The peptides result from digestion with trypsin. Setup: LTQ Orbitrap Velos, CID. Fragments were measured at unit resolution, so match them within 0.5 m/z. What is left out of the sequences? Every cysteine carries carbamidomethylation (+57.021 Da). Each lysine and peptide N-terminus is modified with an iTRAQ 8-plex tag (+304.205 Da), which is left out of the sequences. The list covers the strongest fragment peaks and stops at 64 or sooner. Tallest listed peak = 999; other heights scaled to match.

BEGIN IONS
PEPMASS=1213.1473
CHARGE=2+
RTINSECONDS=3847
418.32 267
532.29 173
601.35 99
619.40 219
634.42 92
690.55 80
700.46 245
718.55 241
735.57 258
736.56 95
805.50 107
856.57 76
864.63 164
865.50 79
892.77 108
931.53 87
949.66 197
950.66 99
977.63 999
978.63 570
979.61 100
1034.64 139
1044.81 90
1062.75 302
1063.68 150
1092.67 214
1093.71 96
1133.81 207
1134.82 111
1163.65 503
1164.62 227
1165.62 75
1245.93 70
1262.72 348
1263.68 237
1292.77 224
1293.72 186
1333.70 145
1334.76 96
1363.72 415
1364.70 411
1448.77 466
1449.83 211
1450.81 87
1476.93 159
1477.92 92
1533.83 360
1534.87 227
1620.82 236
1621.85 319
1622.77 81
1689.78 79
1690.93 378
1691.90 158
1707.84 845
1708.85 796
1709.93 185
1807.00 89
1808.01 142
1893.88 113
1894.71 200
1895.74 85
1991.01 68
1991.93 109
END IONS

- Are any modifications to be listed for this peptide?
  No modifications to list.

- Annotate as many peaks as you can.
  634.42,y5
735.57,y6
977.63,y8
1092.67,y9
1163.65,y10
1292.77,y11
1363.72,y12
1476.93,y13
1533.83,y14
1620.82,y15
1707.84,y16
1807.00,y17
1893.88,y18
418.32,b1
532.29,b2
619.40,b3
718.55,b4
805.50,b5
949.66,b7
1062.75,b8
1133.81,b9
1262.72,b10
1333.70,b11
1448.77,b12
1690.93,b14
1689.78,y16-18
1991.01,y19-17
601.35,b3-18
700.46,b4-18
931.53,b7-18
690.55,a4
1034.64,a8
864.63,y7 or a6
736.56,y6+i
950.66,b7+i
978.63,y8+i
1063.68,b8+i
1093.71,y9+i
1134.82,b9+i
1164.62,y10+i
1263.68,b10+i
1293.72,y11+i
1334.76,b11+i
1364.70,y12+i
1449.83,b12+i
1477.92,y13+i
1534.87,y14+i
1691.90,b14+i
1708.85,y16+i

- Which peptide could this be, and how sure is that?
  INSVSSGLAEADLETFLQAR (confidence 0.99)

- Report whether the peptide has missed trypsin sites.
  Missed cleavages: none.

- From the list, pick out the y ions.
  y5, y6, y8, y9, y10, y11, y12, y13, y14, y15, y16, y17 and y18.